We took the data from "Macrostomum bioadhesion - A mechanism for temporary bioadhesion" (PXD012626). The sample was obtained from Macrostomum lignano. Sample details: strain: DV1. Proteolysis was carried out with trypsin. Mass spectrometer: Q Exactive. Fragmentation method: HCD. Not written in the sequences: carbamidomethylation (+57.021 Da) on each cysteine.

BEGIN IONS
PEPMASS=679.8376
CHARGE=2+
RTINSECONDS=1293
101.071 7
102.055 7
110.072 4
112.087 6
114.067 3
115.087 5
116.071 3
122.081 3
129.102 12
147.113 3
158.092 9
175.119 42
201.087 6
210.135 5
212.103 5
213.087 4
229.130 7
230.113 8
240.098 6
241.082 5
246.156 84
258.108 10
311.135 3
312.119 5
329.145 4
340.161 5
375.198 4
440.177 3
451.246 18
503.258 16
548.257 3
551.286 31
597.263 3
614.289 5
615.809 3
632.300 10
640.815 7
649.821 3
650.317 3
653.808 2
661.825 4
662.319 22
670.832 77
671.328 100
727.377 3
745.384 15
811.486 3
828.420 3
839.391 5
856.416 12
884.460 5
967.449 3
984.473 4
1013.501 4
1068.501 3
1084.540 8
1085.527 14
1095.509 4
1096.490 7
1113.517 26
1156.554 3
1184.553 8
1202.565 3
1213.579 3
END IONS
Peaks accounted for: {"175.119": "y(1) +R", "246.156": "y(2) +A", "375.198": "y(3) +E", "503.258": "y(4) +Q", "632.300": "y(5) +E", "745.384": "y(6) +L", "451.246": "y(7)++ +R", "551.286": "y(9)++ +AE", "615.809": "y(10)++ +E", "258.108": "b(2) +QE", "329.145": "b(3) +A", "614.289": "b(5) +ER", "727.377": "b(6) +L", "856.416": "b(7) +E", "984.473": "b(8) +Q", "1113.517": "b(9) +E", "1184.553": "b(10) +A", "158.092": "y(1)-NH3", "229.130": "y(2)-NH3", "884.460": "y(7)-NH3", "1013.501": "y(8)-NH3", "1084.540": "y(9)-NH3", "1213.579": "y(10)-NH3", "240.098": "b(2)-H2O", "241.082": "b(2)-NH3", "311.135": "b(3)-H2O", "312.119": "b(3)-NH3", "440.177": "b(4)-H2O", "597.263": "b(5)-NH3", "839.391": "b(7)-NH3", "967.449": "b(8)-NH3", "1095.509": "b(9)-H2O", "1096.490": "b(9)-NH3", "548.257": "b(9)-H2O++", "101.071": "a(1)", "230.113": "a(2)", "828.420": "a(7)", "1085.527": "a(9)", "1156.554": "a(10)", "670.832": "precursor-H2O++", "671.328": "precursor-NH3++", "201.087": "EA internal", "102.055": "imm. E", "112.087": "imm. R-NH3"}
First choice: QEAERLEQEAR
Confidence: firm
PTMs: none
Molecular formula: C54H91N19O22
Precursor error: +1.5 ppm
Intensity explained: 86%
Bonds covered: 10 of 10
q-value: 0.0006
Precursor neutral mass: 1357.661 Da